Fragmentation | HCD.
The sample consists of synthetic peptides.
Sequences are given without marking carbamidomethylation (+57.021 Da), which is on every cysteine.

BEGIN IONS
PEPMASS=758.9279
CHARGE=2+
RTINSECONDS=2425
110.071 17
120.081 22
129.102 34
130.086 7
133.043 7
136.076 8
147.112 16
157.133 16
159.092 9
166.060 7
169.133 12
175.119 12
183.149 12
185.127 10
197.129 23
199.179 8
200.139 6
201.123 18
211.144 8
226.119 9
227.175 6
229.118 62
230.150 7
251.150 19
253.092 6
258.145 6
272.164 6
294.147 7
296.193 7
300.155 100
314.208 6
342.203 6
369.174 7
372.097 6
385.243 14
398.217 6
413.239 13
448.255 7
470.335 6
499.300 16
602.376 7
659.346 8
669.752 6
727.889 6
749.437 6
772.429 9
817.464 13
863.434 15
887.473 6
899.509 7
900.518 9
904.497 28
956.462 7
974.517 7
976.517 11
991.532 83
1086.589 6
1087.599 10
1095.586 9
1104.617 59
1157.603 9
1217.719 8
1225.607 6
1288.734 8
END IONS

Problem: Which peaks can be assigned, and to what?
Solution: 129.102 y1-H2O, 130.086 y1-NH3, 147.112 y1, 157.133 internal AL-CO, 159.092 imm. W, 185.127 internal AL, 199.179 internal LL-CO, 201.123 a2, 227.175 internal LL, 229.118 b2, 300.155 b3, 314.208 internal LLS, 385.243 a4, 413.239 b4, 602.376 y4, 817.464 y6, 887.473 y7-NH3, 904.497 y7, 991.532 y8, 1104.617 y9, 1288.734 y11

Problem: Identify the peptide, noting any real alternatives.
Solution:
- IDALLSSSQIRWK [99%]

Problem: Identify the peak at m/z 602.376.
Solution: For m/z 602.376, the assignment is y4: the last 4 residues (IRWK), charge 1+.